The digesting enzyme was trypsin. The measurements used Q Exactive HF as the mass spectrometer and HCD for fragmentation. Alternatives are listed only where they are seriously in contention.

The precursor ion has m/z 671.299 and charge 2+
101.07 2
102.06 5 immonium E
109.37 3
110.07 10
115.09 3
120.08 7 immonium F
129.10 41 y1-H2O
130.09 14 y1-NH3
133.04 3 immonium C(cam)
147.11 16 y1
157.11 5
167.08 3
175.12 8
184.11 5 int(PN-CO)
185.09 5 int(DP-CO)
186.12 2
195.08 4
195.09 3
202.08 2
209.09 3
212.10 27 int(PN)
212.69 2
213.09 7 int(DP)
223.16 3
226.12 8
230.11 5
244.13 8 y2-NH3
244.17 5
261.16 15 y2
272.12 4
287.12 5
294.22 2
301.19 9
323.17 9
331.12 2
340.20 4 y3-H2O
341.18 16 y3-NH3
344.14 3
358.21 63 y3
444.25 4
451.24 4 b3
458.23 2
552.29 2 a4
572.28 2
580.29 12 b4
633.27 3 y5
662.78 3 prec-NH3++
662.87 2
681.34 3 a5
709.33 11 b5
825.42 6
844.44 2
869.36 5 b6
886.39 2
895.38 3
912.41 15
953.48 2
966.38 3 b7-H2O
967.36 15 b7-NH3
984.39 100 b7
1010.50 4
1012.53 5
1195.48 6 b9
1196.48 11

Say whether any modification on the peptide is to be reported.
Yes. To report: carbamidomethylation on C6.

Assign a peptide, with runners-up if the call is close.
RFFEEC(cam)DPNK (0.99)

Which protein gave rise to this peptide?
SPARC-like protein 1 (SPARCL1, Q14515), residues 629 to 638.

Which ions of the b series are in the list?
b3, b4, b5, b6, b7 and b9.

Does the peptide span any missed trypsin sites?
Yes: after R1 (1 in all).

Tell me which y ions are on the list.
y1, y2, y3 and y5.